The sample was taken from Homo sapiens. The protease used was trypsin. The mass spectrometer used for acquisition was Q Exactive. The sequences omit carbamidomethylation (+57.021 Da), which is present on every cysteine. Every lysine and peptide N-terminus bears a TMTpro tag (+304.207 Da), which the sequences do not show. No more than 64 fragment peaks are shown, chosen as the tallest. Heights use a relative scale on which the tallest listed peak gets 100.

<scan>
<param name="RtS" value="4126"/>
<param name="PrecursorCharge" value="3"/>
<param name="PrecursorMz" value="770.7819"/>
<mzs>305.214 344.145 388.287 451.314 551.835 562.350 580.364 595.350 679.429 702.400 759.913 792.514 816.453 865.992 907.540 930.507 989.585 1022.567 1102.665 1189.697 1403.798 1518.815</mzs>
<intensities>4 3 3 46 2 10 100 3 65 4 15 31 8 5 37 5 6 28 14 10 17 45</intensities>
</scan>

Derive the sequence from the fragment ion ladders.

The precursor appears at m/z 770.7819 with charge 3+; its neutral mass is 2309.324 Da.

Stepping through the y ions from the C-terminus, beginning from water plus a proton (19.018):
y1 451.314: +432.296 = K(+304.21)
y2 580.364: +129.050 = E
y3 679.429: +99.065 = V
y4 792.514: +113.085 = L/I
y5 907.540: +115.026 = D
y6 1022.567: +115.027 = D
Intact peptide (MH+) less the final y ion: 1287.76 = a stretch of undetermined residues

b series, N-terminal end first, starting from the mass of a proton (1.007):
b? 989.585: +988.578 = a stretch of undetermined residues
b? 1102.665: +113.080 = L/I
b? 1189.697: +87.032 = S
b? 1403.798: +214.101 = a gap that could be D + V
b? 1518.815: +115.017 = D

Joining the ladders at b 1189.697 and y 1022.567: 99.07 = V

These singly charged ions give only part of the sequence: (988.578 Da)LSVDDLVEK. L is written for L/I.

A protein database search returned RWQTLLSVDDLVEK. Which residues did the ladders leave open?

Gap 988.578 -> (+304.21)-RWQTL (988.578)
Whole peptide: calculated 2309.324 Da, measured 2309.324.

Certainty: 99%
Assigned peaks:
305.214,intact tag
344.145,internal-DDL
451.314,y1
551.835,b6++
562.350,y2-H2O
580.364,y2
595.350,b7++
679.429,y3
702.400,b9++
759.913,b10++
792.514,y4
816.453,b11++
865.992,b12++
907.540,y5
930.507,b13++
989.585,b5
1022.567,y6
1102.665,b6
1189.697,b7
1403.798,b9
1518.815,b10